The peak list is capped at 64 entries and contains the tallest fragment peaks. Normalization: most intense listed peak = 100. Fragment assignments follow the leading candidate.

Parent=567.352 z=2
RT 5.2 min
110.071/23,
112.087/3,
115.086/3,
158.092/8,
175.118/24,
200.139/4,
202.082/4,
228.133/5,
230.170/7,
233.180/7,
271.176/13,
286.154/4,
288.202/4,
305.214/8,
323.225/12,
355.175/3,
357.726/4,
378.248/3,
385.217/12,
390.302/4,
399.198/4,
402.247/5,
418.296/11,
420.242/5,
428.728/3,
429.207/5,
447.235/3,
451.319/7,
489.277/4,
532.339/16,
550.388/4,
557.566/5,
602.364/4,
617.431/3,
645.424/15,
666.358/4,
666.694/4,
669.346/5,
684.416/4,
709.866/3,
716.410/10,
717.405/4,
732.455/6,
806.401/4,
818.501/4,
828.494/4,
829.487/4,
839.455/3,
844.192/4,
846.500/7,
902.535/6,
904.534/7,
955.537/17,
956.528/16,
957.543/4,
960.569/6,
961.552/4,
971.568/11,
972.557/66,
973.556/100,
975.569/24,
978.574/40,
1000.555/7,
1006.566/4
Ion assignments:
y1: 175.118
y2: 288.202
y3: 402.247
y4: 489.277
y5: 602.364
y6: 716.410
b1: 418.296
b2: 532.339
b3: 645.424
b4: 732.455
b5: 846.500
y1-NH3: 158.092
y2-NH3: 271.176
y3-NH3: 385.217
b5-H2O: 828.494
a1: 390.302
a3: 617.431
a5: 818.501
int(NLSN): 429.207
immonium R-NH3: 112.087
whole tag: 305.214
Putative peptide: (tmtpro)-INLSNIR
Confidence: near certain
Modifications: a TMTpro tag on the N-terminus
Calculated monoisotopic mass: 1132.6889 Da
Bonds covered: 6 of 6
Source protein: Staphylococcal nuclease domain-containing protein 1 (SND1, Q7KZF4)
Residues: 49-55
Species: Homo sapiens
Peptide ends: one end was not made by the enzyme

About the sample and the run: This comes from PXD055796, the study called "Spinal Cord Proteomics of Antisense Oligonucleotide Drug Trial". The biological source of the sample is Homo sapiens. Experimental condition: run type: fraction series; material: spinal cord tissue; extract: high-pH reversed-phase peptide fraction; fraction: 06. Digestion enzyme: trypsin. Run on Orbitrap Astral, fragmented with HCD.